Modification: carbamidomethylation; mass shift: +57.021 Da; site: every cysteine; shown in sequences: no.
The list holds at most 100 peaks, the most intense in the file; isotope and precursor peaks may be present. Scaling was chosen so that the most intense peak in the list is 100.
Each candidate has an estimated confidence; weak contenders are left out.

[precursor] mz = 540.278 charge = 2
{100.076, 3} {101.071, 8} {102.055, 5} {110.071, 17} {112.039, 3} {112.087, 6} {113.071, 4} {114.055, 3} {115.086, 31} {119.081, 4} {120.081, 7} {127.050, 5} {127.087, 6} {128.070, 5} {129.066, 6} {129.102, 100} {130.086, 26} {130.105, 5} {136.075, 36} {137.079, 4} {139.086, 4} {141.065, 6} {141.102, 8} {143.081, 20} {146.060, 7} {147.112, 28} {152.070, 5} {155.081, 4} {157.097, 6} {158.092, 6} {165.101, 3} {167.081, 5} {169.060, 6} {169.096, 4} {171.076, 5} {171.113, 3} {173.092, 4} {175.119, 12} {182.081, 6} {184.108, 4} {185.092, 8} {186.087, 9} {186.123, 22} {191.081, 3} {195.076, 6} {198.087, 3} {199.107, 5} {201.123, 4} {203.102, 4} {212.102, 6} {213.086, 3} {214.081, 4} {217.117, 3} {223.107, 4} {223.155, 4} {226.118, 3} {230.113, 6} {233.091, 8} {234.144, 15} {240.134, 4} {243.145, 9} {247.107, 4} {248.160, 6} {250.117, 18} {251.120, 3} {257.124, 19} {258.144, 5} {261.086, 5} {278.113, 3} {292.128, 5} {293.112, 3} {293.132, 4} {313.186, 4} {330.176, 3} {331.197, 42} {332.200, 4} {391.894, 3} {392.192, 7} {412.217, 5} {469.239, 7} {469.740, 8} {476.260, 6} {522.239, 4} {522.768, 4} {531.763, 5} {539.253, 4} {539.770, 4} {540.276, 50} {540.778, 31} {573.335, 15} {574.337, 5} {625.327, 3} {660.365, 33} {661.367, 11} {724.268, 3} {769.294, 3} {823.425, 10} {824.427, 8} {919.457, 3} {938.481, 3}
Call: AANYSGGKPSK 99%
Modified residues: none
Elemental formula: C46H74N14O16
Cleavages seen: 7 of 10
Neutral mass: 1078.541 Da
Stretches of unproven order: G6-K8
Fragment assignments: a2 at 115.086, y1-H2O at 129.102, y1-NH3 at 130.086, y1-H2O 13C at 130.105, Y immonium at 136.075, Y immonium 13C at 137.079, b2 at 143.081, y1 at 147.112, y2-NH3 at 217.117, y2 at 234.144, internal GGK at 243.145, b3 at 257.124, y3-H2O at 313.186, internal SGGK at 330.176, y3 at 331.197, y3 13C at 332.200, y8^2 at 412.217, y9^2 at 469.239, y9^2 13C at 469.740, prec-NH3^2 at 531.763, prec^2 at 540.276, prec^2 13C at 540.778, y6 at 573.335, y6 13C at 574.337, y7 at 660.365, y7 13C at 661.367, y8 at 823.425, y8 13C at 824.427, y9-H2O at 919.457

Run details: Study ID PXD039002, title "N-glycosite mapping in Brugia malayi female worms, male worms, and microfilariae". Organism: Brugia malayi. Sample details: material: microfilariae; time: microfilariae; treatment: PNGase F deglycosylation in 18O water; extract: total tryptic peptides (no enrichment). Digest: trypsin. Setup: Q Exactive, HCD.